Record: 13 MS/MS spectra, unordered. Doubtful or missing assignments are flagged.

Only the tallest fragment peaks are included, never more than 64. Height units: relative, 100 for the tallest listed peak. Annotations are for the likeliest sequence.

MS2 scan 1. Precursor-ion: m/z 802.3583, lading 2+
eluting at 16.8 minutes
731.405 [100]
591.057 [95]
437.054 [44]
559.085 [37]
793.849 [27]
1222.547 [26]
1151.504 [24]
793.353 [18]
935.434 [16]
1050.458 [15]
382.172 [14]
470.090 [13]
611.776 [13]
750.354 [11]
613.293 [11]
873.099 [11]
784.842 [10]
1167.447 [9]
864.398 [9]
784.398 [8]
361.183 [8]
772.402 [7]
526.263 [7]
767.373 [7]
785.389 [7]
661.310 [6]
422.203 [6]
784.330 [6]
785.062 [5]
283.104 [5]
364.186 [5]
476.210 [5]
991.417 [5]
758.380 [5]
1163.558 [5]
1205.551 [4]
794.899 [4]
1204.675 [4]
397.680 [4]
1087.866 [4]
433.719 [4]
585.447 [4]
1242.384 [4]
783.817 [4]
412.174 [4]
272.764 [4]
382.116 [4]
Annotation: 793.849 is precursor-17^2; 1222.547 is y11; 1151.504 is y10; 793.353 is precursor-18^2; 935.434 is y8; 1050.458 is y9; 382.172 is b4; 611.776 is y11^2; 750.354 is y6; 613.293 is y5; 864.398 is y7; 526.263 is y4; 661.310 is y12^2; 283.104 is b3; 991.417 is b10
Best candidate: AN(-nh3)NVATDANHSYTSR
Assignment confidence: 0.35
Runners-up: ANN(-nh3)VATDANHSYTSR, probability 0.35; another sequence or form, probability 0.30
Localization is not certain.

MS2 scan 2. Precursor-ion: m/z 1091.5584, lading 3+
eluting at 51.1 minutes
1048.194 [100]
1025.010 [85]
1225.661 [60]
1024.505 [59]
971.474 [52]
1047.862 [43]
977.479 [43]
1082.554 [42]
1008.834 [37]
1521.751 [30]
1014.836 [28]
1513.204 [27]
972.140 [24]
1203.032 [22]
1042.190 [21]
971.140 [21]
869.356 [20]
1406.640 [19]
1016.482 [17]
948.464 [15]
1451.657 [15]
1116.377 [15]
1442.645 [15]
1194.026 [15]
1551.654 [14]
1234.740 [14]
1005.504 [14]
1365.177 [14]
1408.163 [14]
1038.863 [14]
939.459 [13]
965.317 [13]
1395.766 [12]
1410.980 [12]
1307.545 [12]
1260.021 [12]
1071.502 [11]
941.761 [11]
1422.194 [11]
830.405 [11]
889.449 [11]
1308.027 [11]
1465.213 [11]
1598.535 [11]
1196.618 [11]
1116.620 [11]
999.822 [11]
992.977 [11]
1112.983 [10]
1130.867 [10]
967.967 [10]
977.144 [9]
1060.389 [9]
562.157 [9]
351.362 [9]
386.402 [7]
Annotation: 1025.010 is b20^2 13C; 1225.661 is y11; 1024.505 is b20^2; 1521.751 is b29^2; 1442.645 is b14-17; 939.459 is b18^2; 1395.766 is y13; 830.405 is b16^2; 889.449 is b8; 1465.213 is b28^2; 967.967 is b19^2
Best candidate: TPSFSVNRPGEETGVTFAGIPLGHEFNSLVL
Assignment confidence: 0.60
Runners-up: another sequence or form, probability 0.40

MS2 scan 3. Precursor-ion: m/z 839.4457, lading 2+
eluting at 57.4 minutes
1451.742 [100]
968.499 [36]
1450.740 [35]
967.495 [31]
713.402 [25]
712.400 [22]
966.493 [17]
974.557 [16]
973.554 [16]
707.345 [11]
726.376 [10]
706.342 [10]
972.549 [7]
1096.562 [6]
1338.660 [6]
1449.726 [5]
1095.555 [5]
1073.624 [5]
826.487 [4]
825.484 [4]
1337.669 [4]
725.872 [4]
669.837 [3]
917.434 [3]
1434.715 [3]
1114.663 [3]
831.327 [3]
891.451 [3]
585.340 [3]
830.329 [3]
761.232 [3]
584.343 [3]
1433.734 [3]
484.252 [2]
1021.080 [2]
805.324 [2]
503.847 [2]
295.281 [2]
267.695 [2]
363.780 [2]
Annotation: 712.400 is y9; 966.493 is b8; 706.342 is b6; 972.549 is y11; 1449.726 is b15; 825.484 is y10; 584.343 is y7
Best candidate: QVTDYVFIGAGGGAIPL
Assignment confidence: 0.85
Runners-up: another sequence or form, probability 0.15

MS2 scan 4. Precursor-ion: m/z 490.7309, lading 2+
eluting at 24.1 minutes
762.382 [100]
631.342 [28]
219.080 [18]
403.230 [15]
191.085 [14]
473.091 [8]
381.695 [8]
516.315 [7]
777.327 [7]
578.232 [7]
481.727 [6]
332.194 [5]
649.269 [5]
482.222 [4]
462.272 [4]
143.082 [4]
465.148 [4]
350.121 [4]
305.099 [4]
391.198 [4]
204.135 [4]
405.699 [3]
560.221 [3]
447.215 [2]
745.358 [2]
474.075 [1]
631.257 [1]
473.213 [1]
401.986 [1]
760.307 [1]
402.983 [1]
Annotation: 762.382 is y7; 631.342 is y6; 219.080 is b2; 403.230 is y4; 191.085 is a2; 381.695 is y7^2; 516.315 is y5; 777.327 is b7; 578.232 is b5; 481.727 is precursor-18^2; 332.194 is y3; 649.269 is b6; 482.222 is precursor-17^2; 465.148 is b4; 350.121 is b3; 204.135 is y2; 560.221 is b5-18; 447.215 is y8^2; 745.358 is y7-17; 631.257 is b6-18; 760.307 is b7-17
Best candidate: SMMDLAQGK
Assignment confidence: 0.99

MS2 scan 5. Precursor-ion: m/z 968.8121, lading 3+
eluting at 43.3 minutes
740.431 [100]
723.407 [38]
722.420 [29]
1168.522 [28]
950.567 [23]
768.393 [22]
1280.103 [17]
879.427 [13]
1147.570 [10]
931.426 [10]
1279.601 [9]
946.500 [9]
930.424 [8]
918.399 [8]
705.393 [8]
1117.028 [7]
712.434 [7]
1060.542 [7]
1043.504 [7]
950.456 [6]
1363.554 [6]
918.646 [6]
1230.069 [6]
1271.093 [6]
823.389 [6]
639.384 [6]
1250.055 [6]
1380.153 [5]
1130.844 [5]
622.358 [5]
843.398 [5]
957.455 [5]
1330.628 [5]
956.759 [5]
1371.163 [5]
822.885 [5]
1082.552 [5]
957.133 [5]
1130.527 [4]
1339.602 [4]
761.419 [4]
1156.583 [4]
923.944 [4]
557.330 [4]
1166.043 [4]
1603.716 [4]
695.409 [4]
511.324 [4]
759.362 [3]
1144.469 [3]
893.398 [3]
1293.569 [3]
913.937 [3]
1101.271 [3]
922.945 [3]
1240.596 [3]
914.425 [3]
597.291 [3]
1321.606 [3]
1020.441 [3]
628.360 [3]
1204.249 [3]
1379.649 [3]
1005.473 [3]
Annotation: 1280.103 is b22^2 13C; 879.427 is b15^2; 1147.570 is y10; 1279.601 is b22^2; 946.500 is y8; 1060.542 is y9; 1230.069 is b21^2; 1271.093 is b22-17^2; 823.389 is b14^2 13C; 1380.153 is b24^2 13C; 822.885 is b14^2; 761.419 is y6; 557.330 is y5-18; 913.937 is b16-18^2; 922.945 is b16^2; 1240.596 is b11; 914.425 is b16-17^2; 1321.606 is b23-17^2; 1379.649 is b24^2
Best candidate: ATVQFNHEVVDFEQLSNGQWEVTVK
Assignment confidence: 0.90

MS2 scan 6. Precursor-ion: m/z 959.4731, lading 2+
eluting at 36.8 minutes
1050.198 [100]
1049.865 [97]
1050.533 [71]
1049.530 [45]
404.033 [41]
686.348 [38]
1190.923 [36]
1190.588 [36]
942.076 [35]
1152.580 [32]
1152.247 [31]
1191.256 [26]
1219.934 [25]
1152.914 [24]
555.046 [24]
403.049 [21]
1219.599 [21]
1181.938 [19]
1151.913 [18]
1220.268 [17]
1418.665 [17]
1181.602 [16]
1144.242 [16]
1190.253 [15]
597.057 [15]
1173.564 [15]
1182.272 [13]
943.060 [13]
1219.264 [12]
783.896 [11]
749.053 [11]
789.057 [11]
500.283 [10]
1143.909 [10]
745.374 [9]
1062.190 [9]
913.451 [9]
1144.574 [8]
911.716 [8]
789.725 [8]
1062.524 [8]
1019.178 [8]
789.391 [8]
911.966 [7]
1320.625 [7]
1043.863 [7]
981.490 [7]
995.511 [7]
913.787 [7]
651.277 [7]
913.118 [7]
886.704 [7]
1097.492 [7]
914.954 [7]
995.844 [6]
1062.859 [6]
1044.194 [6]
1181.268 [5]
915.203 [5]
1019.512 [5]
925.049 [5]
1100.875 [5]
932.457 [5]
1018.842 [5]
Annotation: 1418.665 is b14; 1173.564 is b12; 500.283 is y4; 913.451 is b10-18; 1320.625 is y11
Best candidate: VAAGADLFGEEINMPQQK
Assignment confidence: 0.60
Runners-up: another sequence or form, probability 0.40

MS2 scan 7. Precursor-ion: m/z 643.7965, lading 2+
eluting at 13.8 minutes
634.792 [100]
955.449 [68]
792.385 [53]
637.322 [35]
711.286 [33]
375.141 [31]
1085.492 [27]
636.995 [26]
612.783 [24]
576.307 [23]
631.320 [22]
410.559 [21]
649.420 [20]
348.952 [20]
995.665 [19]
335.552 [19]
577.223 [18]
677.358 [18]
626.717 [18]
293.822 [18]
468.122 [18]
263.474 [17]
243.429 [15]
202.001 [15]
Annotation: 634.792 is precursor-18^2; 955.449 is y8; 792.385 is y7; 711.286 is b6; 576.307 is y5; 677.358 is y6
Best candidate: TTEYDTSSQVR
Assignment confidence: 0.90

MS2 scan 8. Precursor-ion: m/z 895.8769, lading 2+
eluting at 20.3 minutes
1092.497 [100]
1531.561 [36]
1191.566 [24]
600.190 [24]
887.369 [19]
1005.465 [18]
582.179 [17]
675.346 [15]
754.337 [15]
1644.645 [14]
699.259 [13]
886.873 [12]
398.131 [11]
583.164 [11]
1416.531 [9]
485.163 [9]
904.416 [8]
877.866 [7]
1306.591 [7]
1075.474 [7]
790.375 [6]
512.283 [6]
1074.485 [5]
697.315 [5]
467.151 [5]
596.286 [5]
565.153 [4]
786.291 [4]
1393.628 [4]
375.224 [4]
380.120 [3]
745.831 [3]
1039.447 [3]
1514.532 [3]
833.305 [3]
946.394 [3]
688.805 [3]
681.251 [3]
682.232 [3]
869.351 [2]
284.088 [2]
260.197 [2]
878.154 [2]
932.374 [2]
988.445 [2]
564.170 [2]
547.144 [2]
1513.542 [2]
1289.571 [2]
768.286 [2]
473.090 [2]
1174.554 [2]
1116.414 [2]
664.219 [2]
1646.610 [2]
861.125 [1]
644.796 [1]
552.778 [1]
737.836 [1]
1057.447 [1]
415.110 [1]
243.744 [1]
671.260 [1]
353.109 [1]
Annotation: 1092.497 is y9; 1531.561 is b14; 1191.566 is y10; 600.190 is b6; 887.369 is precursor-17^2; 1005.465 is y8; 582.179 is b6-18; 675.346 is y5; 754.337 is y13^2; 1644.645 is b15; 699.259 is b7; 886.873 is precursor-18^2; 398.131 is b4; 583.164 is b6-17; 1416.531 is b13; 485.163 is b5; 904.416 is y7; 1306.591 is y11; 1075.474 is y9-17; 790.375 is y6; 512.283 is y4; 1074.485 is y9-18; 697.315 is y12^2; 467.151 is b5-18; 596.286 is y10^2; 786.291 is b8; 1393.628 is y12; 375.224 is y3; 380.120 is b4-18; 745.831 is y13-17^2; 1514.532 is b14-17; 688.805 is y12-17^2; 681.251 is b7-18; 682.232 is b7-17; 284.088 is b3; 260.197 is y2; 988.445 is y8-17; 1513.542 is b14-18; 1289.571 is y11-17; 768.286 is b8-18; 1116.414 is b11; 644.796 is y11-18^2; 671.260 is a7
Best candidate: AN(-nh3)DNSDVSTNDYHDIK
Assignment confidence: 0.70
Runners-up: another sequence or form, probability 0.30

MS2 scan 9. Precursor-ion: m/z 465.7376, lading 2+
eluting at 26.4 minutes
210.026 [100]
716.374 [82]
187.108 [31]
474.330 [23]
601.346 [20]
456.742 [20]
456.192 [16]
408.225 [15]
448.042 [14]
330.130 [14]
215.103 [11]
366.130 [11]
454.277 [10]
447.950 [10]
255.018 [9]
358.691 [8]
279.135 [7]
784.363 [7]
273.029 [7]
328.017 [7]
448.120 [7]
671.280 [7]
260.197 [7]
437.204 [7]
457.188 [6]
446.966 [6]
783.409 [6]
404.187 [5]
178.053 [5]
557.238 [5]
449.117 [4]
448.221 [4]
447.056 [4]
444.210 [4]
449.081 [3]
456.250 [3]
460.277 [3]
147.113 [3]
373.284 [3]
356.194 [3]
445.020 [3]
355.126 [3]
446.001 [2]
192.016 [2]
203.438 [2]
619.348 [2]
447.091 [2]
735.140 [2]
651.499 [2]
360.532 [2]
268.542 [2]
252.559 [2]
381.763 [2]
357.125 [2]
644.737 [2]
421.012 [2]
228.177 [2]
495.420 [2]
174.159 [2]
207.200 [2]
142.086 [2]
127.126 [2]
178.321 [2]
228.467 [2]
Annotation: 716.374 is y6; 187.108 is a2; 601.346 is y5; 408.225 is y7^2; 330.130 is b3; 215.103 is b2; 454.277 is y4; 358.691 is y6^2; 784.363 is b7; 671.280 is b6; 260.197 is y2; 147.113 is y1
Best candidate: DVDFGHIK
Assignment confidence: 0.99

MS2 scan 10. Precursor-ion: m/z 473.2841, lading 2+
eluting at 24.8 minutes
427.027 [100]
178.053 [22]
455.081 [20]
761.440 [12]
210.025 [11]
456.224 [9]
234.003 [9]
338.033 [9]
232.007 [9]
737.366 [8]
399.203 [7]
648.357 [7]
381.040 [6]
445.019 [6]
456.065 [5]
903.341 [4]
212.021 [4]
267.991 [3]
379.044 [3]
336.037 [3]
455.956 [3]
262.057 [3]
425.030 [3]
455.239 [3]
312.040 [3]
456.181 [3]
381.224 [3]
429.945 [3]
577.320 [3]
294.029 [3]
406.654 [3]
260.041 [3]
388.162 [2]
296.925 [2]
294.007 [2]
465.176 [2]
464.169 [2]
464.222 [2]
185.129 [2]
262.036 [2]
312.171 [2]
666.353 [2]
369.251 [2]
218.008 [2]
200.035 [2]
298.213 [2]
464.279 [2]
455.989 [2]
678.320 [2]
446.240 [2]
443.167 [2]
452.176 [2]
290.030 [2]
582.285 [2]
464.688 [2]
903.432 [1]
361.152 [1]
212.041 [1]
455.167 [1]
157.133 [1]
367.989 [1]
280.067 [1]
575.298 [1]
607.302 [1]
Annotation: 761.440 is y7; 648.357 is y6; 381.224 is y7^2; 577.320 is y5; 185.129 is b2; 369.251 is b4; 298.213 is b3; 464.279 is precursor-18^2; 157.133 is a2
Best candidate: ALIATSLEK
Assignment confidence: 0.30
Runners-up: another sequence or form, probability 0.70

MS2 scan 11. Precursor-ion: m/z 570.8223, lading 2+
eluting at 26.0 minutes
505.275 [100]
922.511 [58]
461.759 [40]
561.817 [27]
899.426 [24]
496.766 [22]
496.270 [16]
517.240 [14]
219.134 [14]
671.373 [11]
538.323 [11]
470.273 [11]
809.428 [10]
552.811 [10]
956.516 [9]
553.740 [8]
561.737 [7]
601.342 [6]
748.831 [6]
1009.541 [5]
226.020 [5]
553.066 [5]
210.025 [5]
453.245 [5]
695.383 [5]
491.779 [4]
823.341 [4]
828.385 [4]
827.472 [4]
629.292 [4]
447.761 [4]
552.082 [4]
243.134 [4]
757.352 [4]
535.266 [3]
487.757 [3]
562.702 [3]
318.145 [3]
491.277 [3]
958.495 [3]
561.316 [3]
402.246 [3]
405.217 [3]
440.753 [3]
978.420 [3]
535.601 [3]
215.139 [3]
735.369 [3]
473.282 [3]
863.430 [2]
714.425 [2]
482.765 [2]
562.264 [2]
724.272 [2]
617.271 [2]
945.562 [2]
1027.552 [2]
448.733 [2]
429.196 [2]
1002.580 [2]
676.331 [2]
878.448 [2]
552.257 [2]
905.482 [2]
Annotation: 505.275 is b9^2; 922.511 is b8; 461.759 is b8^2; 561.817 is precursor-18^2; 496.766 is b9-17^2; 496.270 is b9-18^2; 219.134 is y2; 671.373 is y6; 470.273 is b4; 809.428 is b7; 956.516 is y8; 1009.541 is b9; 453.245 is b4-17; 695.383 is b6; 827.472 is y7; 405.217 is b7^2; 1027.552 is y9; 905.482 is b8-17
Best candidate: LAERPQNLSL
Assignment confidence: 0.99

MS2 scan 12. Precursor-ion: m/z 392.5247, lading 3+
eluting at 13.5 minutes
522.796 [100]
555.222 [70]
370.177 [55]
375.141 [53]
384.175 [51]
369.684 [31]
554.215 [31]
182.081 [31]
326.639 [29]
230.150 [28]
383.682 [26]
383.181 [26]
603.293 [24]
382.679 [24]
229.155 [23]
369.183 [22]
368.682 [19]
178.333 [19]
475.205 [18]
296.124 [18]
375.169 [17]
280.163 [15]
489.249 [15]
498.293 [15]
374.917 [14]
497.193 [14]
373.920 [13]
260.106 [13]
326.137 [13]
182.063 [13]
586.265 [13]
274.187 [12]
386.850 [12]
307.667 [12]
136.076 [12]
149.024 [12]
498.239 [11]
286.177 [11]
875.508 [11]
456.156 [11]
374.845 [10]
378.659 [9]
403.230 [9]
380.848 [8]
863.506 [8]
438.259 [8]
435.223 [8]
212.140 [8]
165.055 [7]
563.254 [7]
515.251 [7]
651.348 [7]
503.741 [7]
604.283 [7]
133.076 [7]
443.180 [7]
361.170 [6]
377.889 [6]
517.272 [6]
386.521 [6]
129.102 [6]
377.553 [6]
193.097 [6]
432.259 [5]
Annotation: 274.187 is y2; 386.850 is precursor-17^3; 307.667 is y5^2; 136.076 is immonium Y; 378.659 is b6-17^2; 403.230 is y3; 443.180 is b7-17^2; 517.272 is y4; 386.521 is precursor-18^3
Best candidate: FNHYPNEVR
Assignment confidence: 0.65
Runners-up: another sequence or form, probability 0.35

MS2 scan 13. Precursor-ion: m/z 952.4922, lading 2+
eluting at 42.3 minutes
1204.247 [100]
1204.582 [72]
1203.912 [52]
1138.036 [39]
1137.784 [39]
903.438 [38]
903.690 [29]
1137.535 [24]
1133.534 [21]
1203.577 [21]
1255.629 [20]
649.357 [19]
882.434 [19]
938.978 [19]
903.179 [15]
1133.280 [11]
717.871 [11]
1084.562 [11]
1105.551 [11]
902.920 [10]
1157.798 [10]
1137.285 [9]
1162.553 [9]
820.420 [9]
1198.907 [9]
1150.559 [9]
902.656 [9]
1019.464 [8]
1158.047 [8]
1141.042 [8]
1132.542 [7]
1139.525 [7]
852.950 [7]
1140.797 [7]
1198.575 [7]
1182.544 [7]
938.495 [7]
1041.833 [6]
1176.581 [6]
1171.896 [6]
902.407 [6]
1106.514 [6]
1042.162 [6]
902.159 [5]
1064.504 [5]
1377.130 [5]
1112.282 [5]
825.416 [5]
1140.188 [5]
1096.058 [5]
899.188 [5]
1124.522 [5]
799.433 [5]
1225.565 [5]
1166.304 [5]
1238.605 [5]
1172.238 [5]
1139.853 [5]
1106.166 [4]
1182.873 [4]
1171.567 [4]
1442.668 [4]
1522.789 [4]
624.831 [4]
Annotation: 1255.629 is b13; 649.357 is y6; 1084.562 is b11; 1105.551 is y11; 820.420 is y8; 938.495 is b10-17; 1176.581 is y12; 799.433 is b8; 1238.605 is b13-17; 1522.789 is b16
Best candidate: IINATSQAGVEGNPGLSLY
Assignment confidence: 0.85
Runners-up: another sequence or form, probability 0.15

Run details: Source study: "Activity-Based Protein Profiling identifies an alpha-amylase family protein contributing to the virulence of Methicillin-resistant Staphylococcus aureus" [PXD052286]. Sample source (organism): Staphylococcus aureus. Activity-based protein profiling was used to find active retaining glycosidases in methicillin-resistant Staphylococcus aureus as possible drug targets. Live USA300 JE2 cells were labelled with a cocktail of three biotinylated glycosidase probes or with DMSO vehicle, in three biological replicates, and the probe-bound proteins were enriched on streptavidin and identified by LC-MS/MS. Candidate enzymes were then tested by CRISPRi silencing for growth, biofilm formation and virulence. Live cells labelled with biotinylated probes (2 µM) or DMSO, lysed in RIPA, streptavidin enrichment, on-bead trypsin digestion, C18 cleanup; nanoLC C18 60 min gradient, Orbitrap Exploris 480 DDA Top20; Proteome Discoverer 2.5. The sample: strain: USA300 JE2; material: cells; medium: tryptic soy agar with 100 mM MgCl2; time: 24 h growth; extract: streptavidin enrichment of probe-labelled proteins. enzyme=trypsin. Fragmentation = CID.